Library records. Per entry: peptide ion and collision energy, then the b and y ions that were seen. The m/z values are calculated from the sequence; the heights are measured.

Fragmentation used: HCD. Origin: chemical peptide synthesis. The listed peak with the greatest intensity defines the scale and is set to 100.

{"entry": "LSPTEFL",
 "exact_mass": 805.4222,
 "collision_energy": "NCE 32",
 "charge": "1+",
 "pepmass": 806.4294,
 "moz": [132.102, 201.123, 279.170, 408.213, 509.261, 528.266, 606.313, 675.335, 693.345],
 "height": [11, 6, 23, 7, 5, 13, 100, 11, 6],
 "label": ["y1", "b2", "y2", "y3", "y4", "b5", "y5", "b6", "y6"]}

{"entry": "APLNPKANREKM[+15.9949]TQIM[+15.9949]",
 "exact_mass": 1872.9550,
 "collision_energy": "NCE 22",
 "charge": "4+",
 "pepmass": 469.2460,
 "moz": [166.053, 169.097, 531.601, 532.616, 569.296, 570.310, 601.647, 739.876],
 "height": [24, 5, 3, 5, 42, 21, 100, 3],
 "label": ["y1", "b2", "y13³⁺", "b14³⁺", "y14³⁺", "b15³⁺", "y15³⁺", "y12²⁺"]}

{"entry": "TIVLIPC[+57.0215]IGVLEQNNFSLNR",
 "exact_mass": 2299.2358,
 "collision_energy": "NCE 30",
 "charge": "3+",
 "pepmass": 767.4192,
 "moz": [175.119, 215.139, 289.162, 314.207, 402.246, 427.292, 489.278, 496.749, 540.376, 636.346, 750.389, 864.432, 880.941, 967.565, 992.491, 1121.533, 1234.617, 1390.707, 1503.791],
 "height": [26, 91, 23, 100, 11, 81, 49, 7, 21, 34, 34, 46, 69, 8, 56, 42, 47, 31, 10],
 "label": ["y1", "b2", "y2", "b3", "y3", "b4", "y4", "y8²⁺", "b5", "y5", "y6", "y7", "y15²⁺", "b9", "y8", "y9", "y10", "y12", "y13"]}

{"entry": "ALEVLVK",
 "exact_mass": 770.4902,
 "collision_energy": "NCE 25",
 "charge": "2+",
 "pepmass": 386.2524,
 "moz": [147.113, 185.128, 246.181, 314.171, 350.734, 359.265, 413.239, 458.334, 587.376, 700.460],
 "height": [8, 30, 14, 4, 7, 10, 2, 19, 100, 15],
 "label": ["y1", "b2", "y2", "b3", "y6²⁺", "y3", "b4", "y4", "y5", "y6"]}

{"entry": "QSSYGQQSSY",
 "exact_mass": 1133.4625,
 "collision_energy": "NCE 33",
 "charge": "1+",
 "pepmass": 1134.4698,
 "moz": [182.081, 216.098, 269.113, 303.130, 466.193, 484.204, 523.215, 651.273],
 "height": [32, 96, 39, 33, 100, 52, 93, 81],
 "label": ["y1", "b2", "y2", "b3", "b4", "y4", "b5", "b6"]}